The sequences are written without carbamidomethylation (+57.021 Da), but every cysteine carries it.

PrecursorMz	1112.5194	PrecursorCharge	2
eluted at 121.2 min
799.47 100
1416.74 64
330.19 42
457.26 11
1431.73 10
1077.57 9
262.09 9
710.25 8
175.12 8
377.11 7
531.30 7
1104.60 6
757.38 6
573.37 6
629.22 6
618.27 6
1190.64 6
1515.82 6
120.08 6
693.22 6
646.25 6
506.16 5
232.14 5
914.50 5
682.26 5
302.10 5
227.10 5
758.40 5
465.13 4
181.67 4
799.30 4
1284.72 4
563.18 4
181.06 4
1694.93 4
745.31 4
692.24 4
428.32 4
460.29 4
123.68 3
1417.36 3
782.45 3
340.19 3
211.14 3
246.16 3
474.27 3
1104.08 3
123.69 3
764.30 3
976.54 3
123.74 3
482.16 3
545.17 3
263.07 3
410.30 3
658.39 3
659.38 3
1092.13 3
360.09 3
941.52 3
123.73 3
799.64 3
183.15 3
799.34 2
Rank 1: FPGEM[+15.9949]NTPEQTW[+3.9949]QALLEGR
Confidence: 40%
Could also be: other (prob. 60%)
Identified fragments: 120.08 (Imm-F) | 175.12 (y1) | 232.14 (y2) | 474.27 (y4) | 658.39 (y6) | 976.54 (y8) | 1077.57 (y9) | 1431.73 (y12)

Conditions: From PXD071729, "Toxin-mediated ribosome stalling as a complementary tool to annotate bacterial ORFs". The origin of the sample is Mycobacterium tuberculosis H37Rv. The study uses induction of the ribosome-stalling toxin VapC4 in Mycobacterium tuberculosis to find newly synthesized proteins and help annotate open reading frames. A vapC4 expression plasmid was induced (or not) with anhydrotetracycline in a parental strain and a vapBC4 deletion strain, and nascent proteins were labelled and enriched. Proteolysis was carried out with trypsin. Instrument for these spectra: Orbitrap Eclipse.